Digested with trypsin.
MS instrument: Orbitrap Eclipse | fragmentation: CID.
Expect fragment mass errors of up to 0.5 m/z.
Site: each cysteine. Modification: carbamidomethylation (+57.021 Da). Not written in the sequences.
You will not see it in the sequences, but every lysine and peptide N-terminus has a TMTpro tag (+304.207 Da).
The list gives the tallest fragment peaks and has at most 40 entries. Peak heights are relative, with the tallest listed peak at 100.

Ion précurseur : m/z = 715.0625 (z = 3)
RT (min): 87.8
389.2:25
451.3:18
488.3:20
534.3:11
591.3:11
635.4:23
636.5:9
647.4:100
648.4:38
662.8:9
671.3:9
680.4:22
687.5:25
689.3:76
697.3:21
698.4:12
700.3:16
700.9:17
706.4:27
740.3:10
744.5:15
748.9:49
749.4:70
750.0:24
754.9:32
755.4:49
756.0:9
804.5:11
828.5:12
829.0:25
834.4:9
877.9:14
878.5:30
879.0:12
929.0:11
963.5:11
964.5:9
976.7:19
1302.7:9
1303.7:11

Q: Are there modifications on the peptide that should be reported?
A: Modifications to report: none.

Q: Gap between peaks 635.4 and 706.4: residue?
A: Difference 71.0, in line with alanine (A) (residue mass 71.0).

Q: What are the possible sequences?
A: VENPPPELEQAFVTIR
Probability: 0.99

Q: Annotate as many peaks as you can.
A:
| m/z | ion |
|---|---|
| 389.2 | y3 |
| 488.3 | y4 |
| 635.4 | y5 |
| 706.4 | y6 |
| 834.4 | y7 |
| 963.5 | y8 |
| 1302.7 | y11 |
| 700.3 | y12++ |
| 748.9 | y13++ |
| 647.4 | b3 |
| 744.5 | b4 |
| 534.3 | b7++ |
| 591.3 | b8++ |
| 754.9 | b11++ |
| 828.5 | b12++ |
| 877.9 | b13++ |
| 636.5 | y5 isotope |
| 648.4 | b3 isotope |

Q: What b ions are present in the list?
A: b3, b4, b7, b8, b11, b12 and b13.

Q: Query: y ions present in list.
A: y3, y4, y5, y6, y7, y8, y11, y12 and y13.